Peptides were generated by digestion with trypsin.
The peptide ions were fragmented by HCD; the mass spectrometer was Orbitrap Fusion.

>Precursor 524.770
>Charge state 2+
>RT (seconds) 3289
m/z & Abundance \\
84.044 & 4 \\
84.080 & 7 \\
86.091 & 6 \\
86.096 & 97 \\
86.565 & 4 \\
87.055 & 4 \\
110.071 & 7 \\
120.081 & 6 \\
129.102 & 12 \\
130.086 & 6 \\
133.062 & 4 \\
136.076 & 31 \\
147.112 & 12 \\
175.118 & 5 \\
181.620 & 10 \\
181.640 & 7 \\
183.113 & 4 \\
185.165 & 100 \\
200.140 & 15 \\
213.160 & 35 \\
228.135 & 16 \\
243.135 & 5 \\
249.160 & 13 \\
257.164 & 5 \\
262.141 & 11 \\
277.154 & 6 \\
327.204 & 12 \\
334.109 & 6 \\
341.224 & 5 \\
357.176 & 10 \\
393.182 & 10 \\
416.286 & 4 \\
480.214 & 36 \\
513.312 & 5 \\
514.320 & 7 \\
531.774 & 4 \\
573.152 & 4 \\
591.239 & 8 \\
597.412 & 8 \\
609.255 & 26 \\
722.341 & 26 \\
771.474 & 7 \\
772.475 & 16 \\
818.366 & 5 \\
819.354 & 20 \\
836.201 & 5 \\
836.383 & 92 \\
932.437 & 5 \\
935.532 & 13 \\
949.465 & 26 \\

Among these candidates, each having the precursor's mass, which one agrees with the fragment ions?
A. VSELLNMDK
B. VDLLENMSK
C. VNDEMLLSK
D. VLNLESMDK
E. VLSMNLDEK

Answer: D, VLNLESMDK. Series b and y, matched ions: 4 for A, 2 for B, 2 for C, 10 for D and 4 for E.

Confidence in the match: 99%
Annotation: 185.165 = a2, 86.096 = imm L/I, 836.383 = y7, 480.214 = y4, 213.160 = b2, 722.341 = y6, 609.255 = y5, 949.465 = y8, 819.354 = y7-NH3, 228.135 = int LN, 200.140 = int LN-CO, 327.204 = b3, 147.112 = y1, 129.102 = y1-H2O, 262.141 = y2, 357.176 = int NLE, 393.182 = y3, 591.239 = y5-H2O, 84.080 = imm K-NH3, 130.086 = y1-NH3, 334.109 = int SMD, 243.135 = int LE, 932.437 = y8-NH3, 818.366 = y7-H2O, 84.044 = imm E-H2O, 87.055 = imm N